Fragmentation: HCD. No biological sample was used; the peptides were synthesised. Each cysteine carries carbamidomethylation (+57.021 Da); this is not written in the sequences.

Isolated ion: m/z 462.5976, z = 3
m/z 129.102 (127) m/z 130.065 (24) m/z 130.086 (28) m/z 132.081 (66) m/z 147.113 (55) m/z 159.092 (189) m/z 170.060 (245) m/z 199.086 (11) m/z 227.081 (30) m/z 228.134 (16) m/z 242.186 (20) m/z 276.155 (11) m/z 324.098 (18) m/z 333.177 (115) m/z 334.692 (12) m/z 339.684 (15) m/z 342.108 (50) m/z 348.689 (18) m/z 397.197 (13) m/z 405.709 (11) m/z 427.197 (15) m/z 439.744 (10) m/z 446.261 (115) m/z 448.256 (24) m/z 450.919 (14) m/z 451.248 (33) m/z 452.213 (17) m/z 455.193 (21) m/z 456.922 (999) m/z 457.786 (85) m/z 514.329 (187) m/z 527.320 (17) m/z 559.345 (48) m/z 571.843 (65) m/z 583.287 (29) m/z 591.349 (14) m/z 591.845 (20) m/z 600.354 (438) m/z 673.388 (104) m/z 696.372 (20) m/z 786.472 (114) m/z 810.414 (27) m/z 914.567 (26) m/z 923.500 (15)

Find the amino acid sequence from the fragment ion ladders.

The neutral mass of the precursor (m/z 462.5976, 3+) is 1384.771 Da.

We read the y series from the C-terminus, starting from water plus a proton (19.018):
y1 147.113: +128.095 = K
y2 276.155: +129.042 = E
y3 333.177: +57.022 = G
y4 446.261: +113.084 = L/I
y5 559.345: +113.084 = L/I
y6 673.388: +114.043 = N
y7 786.472: +113.084 = L/I
y8 914.567: +128.095 = K
Delta mass, final y ion to intact peptide (MH+): 471.21 = a gap of unknown composition

Reading, N- to C-terminus: {471.21}KLNLLGEK (unresolved stretches are given as masses). L is written for L/I.

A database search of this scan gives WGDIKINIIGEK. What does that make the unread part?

Gap 471.21 -> WGDI (471.212)
Whole peptide: calculated 1384.771 Da, measured 1384.771.

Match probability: 99%
Peak assignments: 129.102: y1-H2O, 130.086: y1-NH3, 147.113: y1, 159.092: imm. W, 228.134: internal IN, 242.186: internal IK, 276.155: y2, 333.177: y3, 348.689: b6-NH3^2, 405.709: b7-NH3^2, 446.261: y4, 456.922: precursor-NH3^3, 457.786: y8^2, 514.329: y9^2, 559.345: y5, 571.843: y10^2, 583.287: b5-NH3, 591.349: y11-H2O^2, 591.845: y11-NH3^2, 600.354: y11^2, 673.388: y6, 696.372: b6-NH3, 786.472: y7, 810.414: b7-NH3, 914.567: y8, 923.500: b8-NH3